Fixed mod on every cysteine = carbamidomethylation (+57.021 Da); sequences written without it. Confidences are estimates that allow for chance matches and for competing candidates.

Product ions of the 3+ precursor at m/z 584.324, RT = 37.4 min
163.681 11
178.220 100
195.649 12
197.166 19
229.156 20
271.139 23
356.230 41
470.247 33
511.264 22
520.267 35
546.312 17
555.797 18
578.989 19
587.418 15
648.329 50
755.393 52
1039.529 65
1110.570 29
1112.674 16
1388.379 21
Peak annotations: 470.247 [y(4)], 511.264 [y(8)-H2O^2+], 520.267 [y(8)^2+], 648.329 [y(11)^2+], 755.393 [y(13)^2+], 1039.529 [y(8)], 1110.570 [y(9)]
Best hit: KITIGQAPTEK(gg)GHTR (90%)
Modifications: a diglycine remnant of ubiquitin on K11; Monoisotopic mass: 1749.9486 Da; Share of listed intensity explained: 46%; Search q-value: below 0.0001; Neutral mass: 1749.950 Da

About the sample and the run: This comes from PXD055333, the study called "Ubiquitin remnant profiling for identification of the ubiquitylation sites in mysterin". Species of origin: Homo sapiens. Conditions of this sample: strain: HEK293T; material: cells; extract: K-ε-GG ubiquitin remnant peptide enrichment. Proteolysis: trypsin. Peptides were fragmented with HCD and the spectra were recorded on Orbitrap Fusion Lumos.